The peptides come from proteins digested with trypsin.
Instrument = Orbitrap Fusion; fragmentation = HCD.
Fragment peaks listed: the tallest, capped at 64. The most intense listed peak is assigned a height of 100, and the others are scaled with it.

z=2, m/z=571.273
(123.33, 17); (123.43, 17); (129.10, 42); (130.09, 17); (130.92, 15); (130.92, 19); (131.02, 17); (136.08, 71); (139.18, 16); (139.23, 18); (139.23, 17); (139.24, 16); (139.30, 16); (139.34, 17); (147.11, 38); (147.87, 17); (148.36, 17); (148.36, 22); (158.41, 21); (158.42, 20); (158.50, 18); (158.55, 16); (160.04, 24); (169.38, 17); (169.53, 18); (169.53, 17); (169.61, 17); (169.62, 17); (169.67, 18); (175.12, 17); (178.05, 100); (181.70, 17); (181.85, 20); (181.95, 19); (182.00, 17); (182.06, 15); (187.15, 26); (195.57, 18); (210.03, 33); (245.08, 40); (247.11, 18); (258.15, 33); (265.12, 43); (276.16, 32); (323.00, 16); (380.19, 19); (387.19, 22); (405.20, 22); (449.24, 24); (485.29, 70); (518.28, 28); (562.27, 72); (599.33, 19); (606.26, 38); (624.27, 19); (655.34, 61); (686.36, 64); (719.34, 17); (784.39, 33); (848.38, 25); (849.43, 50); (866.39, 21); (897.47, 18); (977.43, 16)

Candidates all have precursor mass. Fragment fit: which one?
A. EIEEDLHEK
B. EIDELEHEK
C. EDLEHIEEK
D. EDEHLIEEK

Option C. Ion types: b and y; matched: 3 for A, 5 for B, 11 for C and 9 for D.

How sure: almost certain, 99%
Annotation:
562.27	p-H2O++
655.34	y5
129.10	y1-H2O
245.08	b2
147.11	y1
606.26	b5-H2O
258.15	y2-H2O
784.39	y6
276.16	y2
518.28	y4
848.38	b7-H2O
449.24	y7++
387.19	y3-H2O
405.20	y3
866.39	b7
624.27	b5
380.19	internal LEH
897.47	y7
719.34	b6-H2O
130.09	y1-NH3
977.43	b8-H2O